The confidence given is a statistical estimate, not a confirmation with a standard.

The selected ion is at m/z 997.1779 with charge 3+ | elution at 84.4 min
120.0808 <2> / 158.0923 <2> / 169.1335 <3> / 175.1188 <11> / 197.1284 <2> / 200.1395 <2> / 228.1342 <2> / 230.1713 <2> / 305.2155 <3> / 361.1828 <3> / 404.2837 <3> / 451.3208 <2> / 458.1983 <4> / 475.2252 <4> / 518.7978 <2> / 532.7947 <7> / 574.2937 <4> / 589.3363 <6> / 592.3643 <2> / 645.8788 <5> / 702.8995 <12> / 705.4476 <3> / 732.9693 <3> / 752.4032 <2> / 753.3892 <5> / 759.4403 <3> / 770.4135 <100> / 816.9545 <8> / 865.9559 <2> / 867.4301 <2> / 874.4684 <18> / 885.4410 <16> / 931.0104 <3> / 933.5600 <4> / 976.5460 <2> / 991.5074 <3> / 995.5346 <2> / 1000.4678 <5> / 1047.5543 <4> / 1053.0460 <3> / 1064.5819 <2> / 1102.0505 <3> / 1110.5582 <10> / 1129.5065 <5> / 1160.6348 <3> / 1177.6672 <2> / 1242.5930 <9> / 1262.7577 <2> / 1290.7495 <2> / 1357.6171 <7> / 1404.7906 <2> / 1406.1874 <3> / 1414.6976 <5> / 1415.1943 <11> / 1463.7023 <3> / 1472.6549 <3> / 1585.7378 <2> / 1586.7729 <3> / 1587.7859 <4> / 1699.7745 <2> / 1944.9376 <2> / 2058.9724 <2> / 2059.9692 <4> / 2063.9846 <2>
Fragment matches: 120.0808 [Imm-F] | 158.0923 [y1-17] | 169.1335 [int. PV-28] | 175.1188 [y1] | 197.1284 [int. PV] | 200.1395 [int. IN-28] | 228.1342 [int. IN] | 305.2155 [tag ion] | 361.1828 [y3] | 404.2837 [b1] | 458.1983 [y4-17] | 475.2252 [y4] | 532.7947 [b6^2+] | 574.2937 [y5] | 589.3363 [b7^2+] | 645.8788 [b8^2+] | 702.8995 [b9^2+] | 752.4032 [y7-18] | 753.3892 [y7-17] | 759.4403 [b10^2+] | 770.4135 [y7] | 816.9545 [b11^2+] | 865.9559 [b12-17^2+] | 867.4301 [y8-18] | 874.4684 [b12^2+] | 885.4410 [y8] | 931.0104 [b13^2+] | 991.5074 [precursor-17^3+] | 995.5346 [b14^2+] | 1000.4678 [y9] | 1047.5543 [b6-17] | 1053.0460 [b15^2+] | 1064.5819 [b6] | 1102.0505 [b16-17^2+] | 1110.5582 [b16^2+] | 1129.5065 [y10] | 1160.6348 [b7-17] | 1177.6672 [b7] | 1242.5930 [y11] | 1262.7577 [a8] | 1290.7495 [b8] | 1357.6171 [y12] | 1404.7906 [b9] | 1472.6549 [y13] | 1585.7378 [y14] | 1699.7745 [y15]
First choice: (tmtpro)-VNNRFELINIDDLEDDPVVNGER, very strong
Modifications: a TMTpro tag on the N-terminus
Monoisotopic mass: 2988.5113 Da
Error: +0.2 ppm
Bond coverage: 16 of 22
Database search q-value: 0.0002
Protein: Ribosome quality control complex subunit TCF25 (TCF25, Q9BQ70)
Taxon: Homo sapiens
Order not shown by the fragments: N2-E6, P17-V18, G21-E22

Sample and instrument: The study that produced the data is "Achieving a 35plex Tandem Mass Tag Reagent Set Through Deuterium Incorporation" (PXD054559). Species sampled: Homo sapiens. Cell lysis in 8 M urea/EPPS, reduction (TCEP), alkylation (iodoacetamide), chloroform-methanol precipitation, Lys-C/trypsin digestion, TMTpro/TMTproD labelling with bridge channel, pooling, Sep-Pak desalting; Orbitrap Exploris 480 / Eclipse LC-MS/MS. Protein cleavage by trypsin. The data were collected using HCD fragmentation.